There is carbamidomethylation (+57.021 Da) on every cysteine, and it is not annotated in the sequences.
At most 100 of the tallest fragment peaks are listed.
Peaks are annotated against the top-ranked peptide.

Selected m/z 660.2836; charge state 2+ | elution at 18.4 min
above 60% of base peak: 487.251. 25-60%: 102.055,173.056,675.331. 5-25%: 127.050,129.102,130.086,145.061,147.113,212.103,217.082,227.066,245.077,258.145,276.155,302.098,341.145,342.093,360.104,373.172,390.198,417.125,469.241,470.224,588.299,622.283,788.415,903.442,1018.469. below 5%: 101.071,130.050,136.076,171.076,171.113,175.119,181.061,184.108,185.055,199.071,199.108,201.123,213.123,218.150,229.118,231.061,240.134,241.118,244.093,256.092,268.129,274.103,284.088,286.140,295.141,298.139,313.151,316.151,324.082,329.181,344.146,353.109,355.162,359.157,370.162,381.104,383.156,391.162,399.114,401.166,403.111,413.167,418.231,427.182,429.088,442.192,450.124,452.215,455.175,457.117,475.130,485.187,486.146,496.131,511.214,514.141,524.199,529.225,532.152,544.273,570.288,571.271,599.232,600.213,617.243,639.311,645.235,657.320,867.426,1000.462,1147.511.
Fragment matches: 147.113 = y1; 276.155 = y2; 390.198 = y3; 487.251 = y4; 588.299 = y5; 675.331 = y6; 788.415 = y7; 903.442 = y8; 1018.469 = y9; 1147.511 = y10; 173.056 = b2; 302.098 = b3; 417.125 = b4; 532.152 = b5; 645.235 = b6; 129.102 = y1-H2O; 130.086 = y1-NH3; 258.145 = y2-H2O; 373.172 = y3-NH3; 469.241 = y4-H2O; 470.224 = y4-NH3; 570.288 = y5-H2O; 571.271 = y5-NH3; 657.320 = y6-H2O; 1000.462 = y9-H2O; 284.088 = b3-H2O; 399.114 = b4-H2O; 514.141 = b5-H2O; 145.061 = a2; 274.103 = a3; 617.243 = a6; 171.113 = internal TP-CO; 184.108 = internal PN-CO; 199.108 = internal TP; 201.123 = internal LS; 212.103 = internal PN; 217.082 = internal DE-CO; 227.066 = internal DE-H2O; 229.118 = internal DL; 231.061 = internal DD; 244.093 = internal NE; 245.077 = internal DE; 268.129 = internal STP-H2O; 286.140 = internal STP; 295.141 = internal TPN-H2O; 298.139 = internal DLS-H2O; 313.151 = internal TPN; 316.151 = internal DLS; 341.145 = internal PNE; 342.093 = internal DED-H2O; 344.146 = internal DDL; 360.104 = internal DED; 442.192 = internal TPNE; 475.130 = internal DEDD; 102.055 = imm E
Match: GDEDDLSTPNEK (confidence 99%)
Mods: none | Calculated mass: 1318.5525 Da | Explained intensity: 80% | Protein match: Aspartate--tRNA ligase, cytoplasmic (DARS1, P14868) | Residues: 363-374 | Organism: Homo sapiens | Order taken from the database: G1-D2

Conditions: Sample species: Homo sapiens. Sample details: clinical group: histologically normal; time: adult; material: adrenal gland; extract: basic reversed-phase peptide fractionation; method: basic reversed-phase fractionation, LTQ Orbitrap Velos; fraction: 23. Note that fragmentation was by HCD.